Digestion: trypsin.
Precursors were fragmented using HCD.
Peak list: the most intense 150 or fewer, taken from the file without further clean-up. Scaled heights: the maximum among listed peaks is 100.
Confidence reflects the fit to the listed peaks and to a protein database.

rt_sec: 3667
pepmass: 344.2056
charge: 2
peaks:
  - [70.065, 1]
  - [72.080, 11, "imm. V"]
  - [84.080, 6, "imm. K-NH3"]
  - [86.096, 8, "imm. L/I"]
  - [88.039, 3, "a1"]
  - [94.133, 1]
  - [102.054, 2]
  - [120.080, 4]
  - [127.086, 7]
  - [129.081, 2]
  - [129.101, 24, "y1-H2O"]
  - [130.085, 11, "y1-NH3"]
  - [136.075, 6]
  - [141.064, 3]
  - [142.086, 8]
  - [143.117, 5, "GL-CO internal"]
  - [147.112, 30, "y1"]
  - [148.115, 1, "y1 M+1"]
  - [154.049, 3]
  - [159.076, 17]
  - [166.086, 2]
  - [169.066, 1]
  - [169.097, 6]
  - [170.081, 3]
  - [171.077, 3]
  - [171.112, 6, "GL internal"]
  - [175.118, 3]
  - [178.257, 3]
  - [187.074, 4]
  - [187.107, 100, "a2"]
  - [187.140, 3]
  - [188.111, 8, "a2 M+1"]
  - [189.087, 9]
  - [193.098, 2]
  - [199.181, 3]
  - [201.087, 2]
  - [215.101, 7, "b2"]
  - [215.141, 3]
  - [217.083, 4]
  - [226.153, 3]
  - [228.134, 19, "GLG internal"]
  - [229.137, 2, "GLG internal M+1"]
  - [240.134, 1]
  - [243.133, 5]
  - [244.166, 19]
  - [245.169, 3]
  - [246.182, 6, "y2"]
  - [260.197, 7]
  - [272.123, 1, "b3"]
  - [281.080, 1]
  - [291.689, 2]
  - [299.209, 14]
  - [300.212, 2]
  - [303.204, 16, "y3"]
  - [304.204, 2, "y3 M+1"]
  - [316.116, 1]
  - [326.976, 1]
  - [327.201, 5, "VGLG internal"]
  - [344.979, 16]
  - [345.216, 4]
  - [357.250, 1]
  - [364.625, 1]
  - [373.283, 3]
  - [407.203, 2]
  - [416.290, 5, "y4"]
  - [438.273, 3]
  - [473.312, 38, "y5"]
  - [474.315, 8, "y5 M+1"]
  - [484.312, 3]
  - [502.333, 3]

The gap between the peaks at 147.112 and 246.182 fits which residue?
The observed gap, 99.070, agrees with the residue mass of valine (V), 99.068.

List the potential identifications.
DVGLGVK
Chance of being right: 0.90

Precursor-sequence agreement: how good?
Taking 344.2054 as the calculated m/z, the error equals +0.5 ppm.

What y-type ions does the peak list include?
y1, y2, y3, y4 and y5.